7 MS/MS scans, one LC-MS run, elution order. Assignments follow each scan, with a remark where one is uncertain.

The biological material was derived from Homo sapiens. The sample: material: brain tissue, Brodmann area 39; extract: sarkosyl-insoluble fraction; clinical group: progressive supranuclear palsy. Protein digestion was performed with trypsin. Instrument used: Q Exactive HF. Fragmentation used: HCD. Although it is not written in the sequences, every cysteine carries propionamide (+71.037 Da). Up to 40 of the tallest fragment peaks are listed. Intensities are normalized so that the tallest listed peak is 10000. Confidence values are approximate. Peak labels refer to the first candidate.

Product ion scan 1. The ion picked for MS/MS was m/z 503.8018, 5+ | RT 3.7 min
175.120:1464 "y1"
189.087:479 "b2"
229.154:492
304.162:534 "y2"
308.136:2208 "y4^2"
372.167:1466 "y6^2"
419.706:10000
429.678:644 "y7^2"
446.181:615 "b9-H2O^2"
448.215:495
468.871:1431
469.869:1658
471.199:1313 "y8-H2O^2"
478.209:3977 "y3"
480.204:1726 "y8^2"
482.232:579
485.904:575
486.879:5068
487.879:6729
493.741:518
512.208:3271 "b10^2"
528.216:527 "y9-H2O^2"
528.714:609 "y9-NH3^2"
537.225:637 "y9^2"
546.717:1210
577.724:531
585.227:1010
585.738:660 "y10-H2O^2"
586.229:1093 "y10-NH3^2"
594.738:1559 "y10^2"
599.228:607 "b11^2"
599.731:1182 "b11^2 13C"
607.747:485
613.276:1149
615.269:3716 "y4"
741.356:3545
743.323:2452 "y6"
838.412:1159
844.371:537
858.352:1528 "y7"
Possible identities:
1. STGHGGHCTNCQDNTDGAHCER with an M+2 precursor, 98%
Formula: C94H145N37O39S3
Monoisotopic mass: 2511.9663 Da
Intensity explained: 46%
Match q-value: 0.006

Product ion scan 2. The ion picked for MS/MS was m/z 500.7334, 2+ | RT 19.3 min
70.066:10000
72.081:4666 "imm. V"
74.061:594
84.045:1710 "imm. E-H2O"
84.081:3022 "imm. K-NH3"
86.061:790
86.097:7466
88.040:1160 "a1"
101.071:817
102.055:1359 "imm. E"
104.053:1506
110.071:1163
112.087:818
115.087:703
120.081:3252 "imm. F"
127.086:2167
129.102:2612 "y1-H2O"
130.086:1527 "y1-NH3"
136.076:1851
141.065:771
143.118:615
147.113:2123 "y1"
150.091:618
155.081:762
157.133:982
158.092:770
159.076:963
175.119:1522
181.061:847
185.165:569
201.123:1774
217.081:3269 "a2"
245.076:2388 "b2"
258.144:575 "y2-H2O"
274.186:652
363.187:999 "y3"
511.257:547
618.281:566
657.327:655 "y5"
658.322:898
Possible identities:
1. DEVFFSEK, 75%
2. none of these, 25%

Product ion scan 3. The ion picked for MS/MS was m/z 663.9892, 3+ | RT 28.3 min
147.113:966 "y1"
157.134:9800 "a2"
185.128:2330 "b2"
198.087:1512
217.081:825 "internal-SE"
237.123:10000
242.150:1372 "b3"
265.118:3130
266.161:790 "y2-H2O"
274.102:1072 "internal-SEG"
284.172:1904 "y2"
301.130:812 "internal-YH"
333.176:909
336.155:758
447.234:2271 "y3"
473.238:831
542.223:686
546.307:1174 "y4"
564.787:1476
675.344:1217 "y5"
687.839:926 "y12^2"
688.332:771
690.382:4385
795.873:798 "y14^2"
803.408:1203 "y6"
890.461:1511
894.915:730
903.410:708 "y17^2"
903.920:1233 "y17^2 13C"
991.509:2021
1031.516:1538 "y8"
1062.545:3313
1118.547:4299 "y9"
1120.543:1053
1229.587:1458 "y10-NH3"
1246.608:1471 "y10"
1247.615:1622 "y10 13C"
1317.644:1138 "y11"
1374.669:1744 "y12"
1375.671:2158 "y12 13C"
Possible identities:
1. AIGSASEGAQSS(fo)LQEVYHK, 85%
2. none of these, 15%
Formula: C84H132N24O32
Monoisotopic mass: 1988.9439 Da
Precursor error: +0.9 ppm
Intensity explained: 58%
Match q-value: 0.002

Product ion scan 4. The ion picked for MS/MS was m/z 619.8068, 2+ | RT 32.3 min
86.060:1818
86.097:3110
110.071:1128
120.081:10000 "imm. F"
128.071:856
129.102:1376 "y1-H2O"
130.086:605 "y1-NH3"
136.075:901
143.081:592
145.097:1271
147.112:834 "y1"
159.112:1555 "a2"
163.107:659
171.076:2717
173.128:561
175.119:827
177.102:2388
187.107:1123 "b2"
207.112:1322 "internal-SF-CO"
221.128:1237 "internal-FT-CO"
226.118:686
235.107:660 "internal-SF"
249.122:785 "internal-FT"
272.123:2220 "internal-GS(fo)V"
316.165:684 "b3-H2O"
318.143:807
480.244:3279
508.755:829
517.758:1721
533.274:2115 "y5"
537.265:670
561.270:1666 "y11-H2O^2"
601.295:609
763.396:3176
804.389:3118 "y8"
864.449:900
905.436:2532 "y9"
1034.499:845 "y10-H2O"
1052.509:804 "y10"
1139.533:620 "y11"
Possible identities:
1. VSFTGS(fo)VPTGMK, 60%
2. VSFTGSVPT(fo)GMK, 25%
3. none of these, 15%

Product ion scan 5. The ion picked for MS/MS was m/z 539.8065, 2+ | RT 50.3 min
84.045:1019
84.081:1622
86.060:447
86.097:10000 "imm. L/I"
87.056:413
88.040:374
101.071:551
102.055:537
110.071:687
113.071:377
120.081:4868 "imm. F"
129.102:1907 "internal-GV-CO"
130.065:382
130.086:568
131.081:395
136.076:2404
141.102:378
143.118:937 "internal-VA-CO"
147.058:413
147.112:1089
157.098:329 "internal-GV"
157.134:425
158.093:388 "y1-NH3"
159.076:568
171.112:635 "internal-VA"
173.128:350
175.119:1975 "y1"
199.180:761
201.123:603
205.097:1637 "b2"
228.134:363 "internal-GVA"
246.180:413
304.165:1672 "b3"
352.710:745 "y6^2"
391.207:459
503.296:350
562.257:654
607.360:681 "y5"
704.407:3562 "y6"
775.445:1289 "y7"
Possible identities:
1. FGVAPFTIAR, 99%
Formula: C52H79N13O12
Monoisotopic mass: 1077.5971 Da
Precursor error: +1.2 ppm
Intensity explained: 66%
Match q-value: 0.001

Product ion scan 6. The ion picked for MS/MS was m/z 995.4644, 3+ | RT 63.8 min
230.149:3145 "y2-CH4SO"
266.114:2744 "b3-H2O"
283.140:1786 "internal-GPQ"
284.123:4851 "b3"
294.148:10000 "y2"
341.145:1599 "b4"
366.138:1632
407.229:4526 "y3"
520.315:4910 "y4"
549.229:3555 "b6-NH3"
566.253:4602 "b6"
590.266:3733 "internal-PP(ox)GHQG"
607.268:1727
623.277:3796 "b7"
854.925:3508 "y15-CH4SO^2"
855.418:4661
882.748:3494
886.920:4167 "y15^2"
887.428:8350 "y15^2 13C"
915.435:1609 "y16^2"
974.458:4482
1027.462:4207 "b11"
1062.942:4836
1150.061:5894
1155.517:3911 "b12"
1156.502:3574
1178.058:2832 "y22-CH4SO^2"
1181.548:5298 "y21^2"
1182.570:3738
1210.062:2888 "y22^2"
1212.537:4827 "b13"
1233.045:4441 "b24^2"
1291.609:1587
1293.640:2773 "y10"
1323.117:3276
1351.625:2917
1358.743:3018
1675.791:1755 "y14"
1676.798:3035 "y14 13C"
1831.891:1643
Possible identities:
1. GPEGPQGPP(ox)GHQGPP(ox)GPDECEILDIIM(ox)K, 35%
2. none of these, 65%

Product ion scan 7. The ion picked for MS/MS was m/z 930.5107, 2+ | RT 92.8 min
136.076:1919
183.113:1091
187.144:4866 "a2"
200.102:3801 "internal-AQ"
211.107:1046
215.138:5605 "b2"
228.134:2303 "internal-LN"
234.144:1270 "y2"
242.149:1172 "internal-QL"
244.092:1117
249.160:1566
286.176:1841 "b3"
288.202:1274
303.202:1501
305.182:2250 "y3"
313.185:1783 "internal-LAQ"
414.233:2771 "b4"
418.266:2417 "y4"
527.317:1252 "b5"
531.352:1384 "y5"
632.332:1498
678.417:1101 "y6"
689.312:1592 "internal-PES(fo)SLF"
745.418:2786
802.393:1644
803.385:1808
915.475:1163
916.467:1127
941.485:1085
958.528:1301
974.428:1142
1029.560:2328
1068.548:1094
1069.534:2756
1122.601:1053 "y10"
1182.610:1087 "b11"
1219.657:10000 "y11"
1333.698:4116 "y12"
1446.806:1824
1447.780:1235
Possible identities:
1. TLAQLNPES(fo)SLFIIASK, 45%
2. TLAQLNPESS(fo)LFIIASK, 45%